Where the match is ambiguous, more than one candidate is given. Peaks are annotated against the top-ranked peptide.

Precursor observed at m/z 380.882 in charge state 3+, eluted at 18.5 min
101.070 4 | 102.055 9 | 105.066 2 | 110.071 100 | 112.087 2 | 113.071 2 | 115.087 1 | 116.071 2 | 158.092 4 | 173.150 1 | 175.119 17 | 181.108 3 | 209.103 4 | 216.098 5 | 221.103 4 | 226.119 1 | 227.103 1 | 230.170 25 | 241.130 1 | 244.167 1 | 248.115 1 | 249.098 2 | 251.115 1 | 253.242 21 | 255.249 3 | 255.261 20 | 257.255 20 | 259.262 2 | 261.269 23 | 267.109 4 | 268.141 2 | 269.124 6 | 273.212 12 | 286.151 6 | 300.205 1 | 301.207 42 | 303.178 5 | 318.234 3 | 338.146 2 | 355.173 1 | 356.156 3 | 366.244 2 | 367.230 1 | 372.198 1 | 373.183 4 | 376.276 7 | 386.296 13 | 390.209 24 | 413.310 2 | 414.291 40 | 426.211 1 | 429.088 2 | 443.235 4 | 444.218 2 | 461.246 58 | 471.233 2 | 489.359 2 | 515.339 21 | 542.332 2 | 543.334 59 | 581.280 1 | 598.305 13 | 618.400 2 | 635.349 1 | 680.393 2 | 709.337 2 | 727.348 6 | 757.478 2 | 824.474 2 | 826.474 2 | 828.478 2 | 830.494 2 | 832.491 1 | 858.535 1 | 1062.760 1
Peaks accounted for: 175.119 is y(1), 303.178 is y(2), 390.209 is y(3), 461.246 is y(4), 598.305 is y(5), 727.348 is y(6), 301.207 is b(1), 414.291 is b(2), 543.334 is b(3), 680.393 is b(4), 158.092 is y(1)-NH3, 286.151 is y(2)-NH3, 372.198 is y(3)-H2O, 373.183 is y(3)-NH3, 443.235 is y(4)-H2O, 444.218 is y(4)-NH3, 581.280 is y(5)-NH3, 709.337 is y(6)-H2O, 355.173 is y(6)-H2O²⁺, 273.212 is a(1), 386.296 is a(2), 515.339 is a(3), 181.108 is internal HA-CO, 209.103 is internal HA, 216.098 is internal SQ, 249.098 is internal EH-H2O, 267.109 is internal EH, 338.146 is internal EHA, 101.070 is Q immonium, 102.055 is E immonium, 110.071 is H immonium, 112.087 is R-NH3 immonium, 230.170 is tag ion
Peptide: (tmt)-AIEHASQR
Estimated confidence: 0.99
PTMs: a TMT 6/10/11-plex tag on the N-terminus
Formula: C45[13C]4H82N15[15N]O15
Explained intensity: 76%
Cleavages seen: 7 of 7
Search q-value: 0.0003
Protein: Very long-chain specific acyl-CoA dehydrogenase, mitochondrial (MGAL_10B037094, A0A8B6BWA9)
Location: 195-202
Taxon: Mytilus galloprovincialis
Measured neutral mass: 1139.624 Da
Residues the ladder does not order: none

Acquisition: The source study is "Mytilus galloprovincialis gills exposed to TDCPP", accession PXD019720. Taxonomy: Mytilus galloprovincialis. Sample details: run type: fraction series; material: gills; mixed conditions: control, solvent control (acetone) and TDCPP 10 µg/L at 7 and 28 days; extract: high pH reversed-phase peptide fraction; fraction: fraction 5. Digest: trypsin. Spectrometer: LTQ Orbitrap Elite.